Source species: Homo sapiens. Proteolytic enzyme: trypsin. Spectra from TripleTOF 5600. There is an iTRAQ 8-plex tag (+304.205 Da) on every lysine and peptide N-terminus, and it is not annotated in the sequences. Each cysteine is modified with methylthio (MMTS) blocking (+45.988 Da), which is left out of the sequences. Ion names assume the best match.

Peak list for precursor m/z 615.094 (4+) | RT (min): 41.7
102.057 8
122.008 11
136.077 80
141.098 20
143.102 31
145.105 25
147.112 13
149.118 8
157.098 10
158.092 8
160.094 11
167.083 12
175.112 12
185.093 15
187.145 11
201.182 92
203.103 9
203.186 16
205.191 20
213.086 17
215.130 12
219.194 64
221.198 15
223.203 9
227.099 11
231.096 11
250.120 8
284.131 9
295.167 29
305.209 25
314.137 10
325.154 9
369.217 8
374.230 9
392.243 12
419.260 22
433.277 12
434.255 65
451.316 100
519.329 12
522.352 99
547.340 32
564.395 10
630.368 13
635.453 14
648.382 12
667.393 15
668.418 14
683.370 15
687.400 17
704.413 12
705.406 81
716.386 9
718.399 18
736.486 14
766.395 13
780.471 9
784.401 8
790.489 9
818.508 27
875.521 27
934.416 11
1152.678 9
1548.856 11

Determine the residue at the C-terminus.
K, lysine.

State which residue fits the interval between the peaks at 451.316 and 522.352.
Here the gap is 71.036, a match for alanine (A) with its residue mass of 71.037.

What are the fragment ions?
451.32 = y(1), 522.35 = y(2), 736.49 = y(4), 434.26 = b(1), 547.34 = b(2), 648.38 = b(3), 705.41 = b(4), 875.52 = b(6), 630.37 = b(3)-H2O, 687.40 = b(4)-H2O

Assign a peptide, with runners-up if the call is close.
1) EITGIGPSTTTETETIAK (almost certain, 99%)

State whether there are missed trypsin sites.
None were missed.